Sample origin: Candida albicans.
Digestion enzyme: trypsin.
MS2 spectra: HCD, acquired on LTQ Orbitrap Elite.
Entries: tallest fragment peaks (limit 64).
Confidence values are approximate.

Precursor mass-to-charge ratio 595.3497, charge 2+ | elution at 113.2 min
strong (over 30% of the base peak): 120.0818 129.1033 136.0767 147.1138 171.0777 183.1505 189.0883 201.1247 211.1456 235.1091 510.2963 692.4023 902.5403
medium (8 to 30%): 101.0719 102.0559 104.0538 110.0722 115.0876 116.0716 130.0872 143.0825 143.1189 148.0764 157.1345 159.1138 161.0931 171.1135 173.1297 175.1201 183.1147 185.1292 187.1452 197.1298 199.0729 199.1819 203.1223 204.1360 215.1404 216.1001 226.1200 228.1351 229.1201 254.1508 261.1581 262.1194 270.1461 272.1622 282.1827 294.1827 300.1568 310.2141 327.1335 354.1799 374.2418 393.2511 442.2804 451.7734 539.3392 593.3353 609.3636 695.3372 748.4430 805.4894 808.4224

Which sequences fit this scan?
STVPIVAEVFK
Certainty: confident

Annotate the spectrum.
120.0818 imm F; 129.1033 y(1)-H2O; 902.5403 y(8); 171.0777 b(2)-H2O; 692.4023 y(6); 147.1138 y(1); 510.2963 int(PIVAE); 189.0883 b(2); 270.1461 b(3)-H2O; 130.0872 y(1)-NH3; 451.7734 y(8)++; 593.3353 y(5); 294.1827 y(2); 609.3636 int(PIVAEV); 300.1568 int(VAE); 310.2141 int(VPI); 805.4894 y(7); 102.0559 imm E; 161.0931 a(2); 393.2511 y(3)

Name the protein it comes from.
Malate dehydrogenase (MDH1-1, Q5AMP4), residues 138 to 148.

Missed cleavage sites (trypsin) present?
Missed sites: 0.